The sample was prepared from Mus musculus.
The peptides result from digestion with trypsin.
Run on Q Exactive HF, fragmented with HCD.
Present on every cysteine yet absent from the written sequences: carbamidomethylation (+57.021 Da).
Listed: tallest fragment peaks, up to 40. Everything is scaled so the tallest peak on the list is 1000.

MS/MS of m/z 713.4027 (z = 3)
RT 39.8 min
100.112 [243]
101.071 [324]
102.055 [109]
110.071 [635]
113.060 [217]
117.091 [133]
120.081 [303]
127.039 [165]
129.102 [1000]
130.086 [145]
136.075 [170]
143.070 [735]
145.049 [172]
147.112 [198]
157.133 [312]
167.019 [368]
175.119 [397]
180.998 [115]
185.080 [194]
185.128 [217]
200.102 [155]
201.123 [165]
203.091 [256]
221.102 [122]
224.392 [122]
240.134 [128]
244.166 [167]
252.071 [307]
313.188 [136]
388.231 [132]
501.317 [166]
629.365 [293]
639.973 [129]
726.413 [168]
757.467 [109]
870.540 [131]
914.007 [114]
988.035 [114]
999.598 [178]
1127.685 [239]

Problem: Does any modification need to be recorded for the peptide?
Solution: No reportable modification.

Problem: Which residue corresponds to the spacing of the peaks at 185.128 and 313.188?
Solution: They sit 128.060 apart, and that matches glutamine (Q) (residue mass 128.059).

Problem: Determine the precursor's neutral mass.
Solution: Subtract 1.00728 from the m/z and multiply the result by 3: 2137.186 Da.

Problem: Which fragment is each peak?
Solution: y1 (175.119), y4 (388.231), y5 (501.317), y6 (629.365), y7 (757.467), y8 (870.540), y9 (999.598), y10 (1127.685), b2 (185.128), b3 (313.188), a2 (157.133), Imm-Q (101.071), Imm-E (102.055), Imm-H (110.071), Imm-F (120.081)

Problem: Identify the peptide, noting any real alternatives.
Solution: LAQFVEHWKELKQLAAAR
ID confidence: very high, 99%

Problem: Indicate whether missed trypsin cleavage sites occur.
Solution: Missed cleavage count: 2; located after K9 and K12.

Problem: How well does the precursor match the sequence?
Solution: Calculated m/z: 713.4005; error: +3.1 ppm.

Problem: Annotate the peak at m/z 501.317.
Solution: The ion y5 gives the peak at m/z 501.317; it corresponds to the last 5 residues (LAAAR), charge 1+.